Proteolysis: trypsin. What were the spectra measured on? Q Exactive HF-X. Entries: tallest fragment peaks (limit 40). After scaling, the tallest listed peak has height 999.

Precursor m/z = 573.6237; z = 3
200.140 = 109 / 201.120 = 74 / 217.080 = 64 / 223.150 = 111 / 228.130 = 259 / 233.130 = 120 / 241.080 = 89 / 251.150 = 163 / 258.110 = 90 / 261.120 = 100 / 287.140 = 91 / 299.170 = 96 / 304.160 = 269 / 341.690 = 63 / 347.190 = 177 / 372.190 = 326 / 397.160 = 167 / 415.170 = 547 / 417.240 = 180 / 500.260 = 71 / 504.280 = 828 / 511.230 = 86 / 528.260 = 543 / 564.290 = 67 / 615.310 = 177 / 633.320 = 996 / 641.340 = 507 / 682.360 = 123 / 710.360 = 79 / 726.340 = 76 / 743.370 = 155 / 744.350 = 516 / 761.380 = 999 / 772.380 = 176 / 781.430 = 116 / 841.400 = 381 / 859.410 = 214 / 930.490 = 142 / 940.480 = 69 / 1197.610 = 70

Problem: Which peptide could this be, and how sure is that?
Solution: NYHLLMSVQESLER (99%)

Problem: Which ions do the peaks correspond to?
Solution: internal ES at 217.08, internal HL at 251.15, internal QE at 258.11, y2-NH3 at 287.14, y2 at 304.16, y6-H2O++ at 372.19, b3-H2O at 397.16, b3 at 415.17, y3 at 417.24, a4 at 500.26, y4 at 504.28, b4-NH3 at 511.23, b4 at 528.26, y5-H2O at 615.31, y5 at 633.32, b5 at 641.34, y6-H2O at 743.37, y6-NH3 at 744.35, y6 at 761.38, b6 at 772.38, b7-H2O at 841.40, b7 at 859.41, b8-H2O at 940.48

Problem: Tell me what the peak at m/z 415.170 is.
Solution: The ion b3 gives the peak at m/z 415.170; it corresponds to the first 3 residues (NYH), charge 1+.

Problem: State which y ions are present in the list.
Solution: y2, y3, y4, y5 and y6.

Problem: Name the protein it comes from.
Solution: Glutamate dehydrogenase 1, mitochondrial (Glud1, P10860), residues 463 to 476.

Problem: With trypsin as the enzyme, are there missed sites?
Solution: It has none.